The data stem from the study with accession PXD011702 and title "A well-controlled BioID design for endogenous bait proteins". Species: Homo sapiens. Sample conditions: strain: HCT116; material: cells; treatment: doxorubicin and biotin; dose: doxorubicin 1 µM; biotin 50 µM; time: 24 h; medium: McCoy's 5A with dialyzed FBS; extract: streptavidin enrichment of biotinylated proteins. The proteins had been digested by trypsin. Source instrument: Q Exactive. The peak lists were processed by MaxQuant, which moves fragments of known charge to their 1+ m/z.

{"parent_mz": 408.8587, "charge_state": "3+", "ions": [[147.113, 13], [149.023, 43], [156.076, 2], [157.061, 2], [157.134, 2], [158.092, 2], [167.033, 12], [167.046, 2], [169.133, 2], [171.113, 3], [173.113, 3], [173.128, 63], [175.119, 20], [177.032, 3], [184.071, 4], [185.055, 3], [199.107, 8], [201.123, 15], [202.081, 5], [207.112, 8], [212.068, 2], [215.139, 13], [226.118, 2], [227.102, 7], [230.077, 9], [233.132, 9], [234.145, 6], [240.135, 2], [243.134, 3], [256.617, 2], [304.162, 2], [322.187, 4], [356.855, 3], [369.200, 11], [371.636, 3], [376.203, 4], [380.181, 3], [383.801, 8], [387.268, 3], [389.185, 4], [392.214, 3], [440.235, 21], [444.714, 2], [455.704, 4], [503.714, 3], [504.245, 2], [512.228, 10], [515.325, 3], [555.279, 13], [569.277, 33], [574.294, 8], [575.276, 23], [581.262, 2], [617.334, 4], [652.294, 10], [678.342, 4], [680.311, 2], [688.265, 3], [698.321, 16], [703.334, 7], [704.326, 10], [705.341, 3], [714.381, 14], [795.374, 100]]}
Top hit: TVNDPEEAGHR
Probability: 0.99
Other contenders: -
Mods: none
Molecular formula: C49H77N17O20
Error: +1.0 ppm
Backbone bonds with an ion: 8 of 10
Species: Homo sapiens
Neutral mass: 1223.554 Da
Cleavage: one end was not made by the enzyme
Order not fixed by the main ion series: T1-V2, G9-H10
Assigned peaks: y1 +R at 175.119, y3 +GH at 369.200, y4 +A at 440.235, y5 +E at 569.277, y6 +E at 698.321, y7 +P at 795.374, y8^2 +D at 455.704, b2 +TV at 201.123, y1-NH3 at 158.092, y6-H2O at 680.311, y7-H2O^2 at 389.185, a2 at 173.128, int(PE-CO) at 199.107, int(ND-CO) at 202.081, int(PE) at 227.102, int(ND) at 230.077